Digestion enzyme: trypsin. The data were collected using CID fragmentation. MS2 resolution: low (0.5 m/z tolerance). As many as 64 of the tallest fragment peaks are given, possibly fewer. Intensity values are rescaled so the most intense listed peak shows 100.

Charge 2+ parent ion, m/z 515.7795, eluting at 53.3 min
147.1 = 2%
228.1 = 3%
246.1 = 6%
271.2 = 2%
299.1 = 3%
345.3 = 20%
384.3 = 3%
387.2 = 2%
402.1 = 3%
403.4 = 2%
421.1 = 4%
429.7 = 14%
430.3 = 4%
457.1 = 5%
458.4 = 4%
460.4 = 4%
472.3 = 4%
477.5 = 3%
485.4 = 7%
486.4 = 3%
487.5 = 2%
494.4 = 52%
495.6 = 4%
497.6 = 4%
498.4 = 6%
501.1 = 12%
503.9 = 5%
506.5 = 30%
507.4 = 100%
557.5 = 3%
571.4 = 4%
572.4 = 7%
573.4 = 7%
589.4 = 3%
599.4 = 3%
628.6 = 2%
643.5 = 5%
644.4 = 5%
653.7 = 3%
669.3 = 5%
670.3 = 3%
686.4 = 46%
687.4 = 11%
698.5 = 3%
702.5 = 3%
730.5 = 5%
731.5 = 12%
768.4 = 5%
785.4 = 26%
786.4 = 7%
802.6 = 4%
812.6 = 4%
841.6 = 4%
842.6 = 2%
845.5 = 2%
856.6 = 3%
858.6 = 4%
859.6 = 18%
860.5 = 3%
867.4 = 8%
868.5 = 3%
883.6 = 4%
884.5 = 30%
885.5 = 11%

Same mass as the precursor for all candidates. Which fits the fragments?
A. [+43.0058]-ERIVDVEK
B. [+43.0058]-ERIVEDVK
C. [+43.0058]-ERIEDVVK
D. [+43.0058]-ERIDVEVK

The answer is [+43.0058]-ERIEDVVK, option C.

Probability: 0.85
Peak identities: 147.1: y1, 246.1: y2, 345.3: y3, 460.4: y4, 589.4: y5, 702.5: y6, 858.6: y7, 429.7: y7++, 686.4: b5, 785.4: b6, 884.5: b7, 841.6: y7-NH3, 669.3: b5-NH3, 768.4: b6-NH3, 867.4: b7-NH3, 687.4: b5 13C, 786.4: b6 13C, 842.6: y7-NH3 13C, 868.5: b7-NH3 13C, 885.5: b7 13C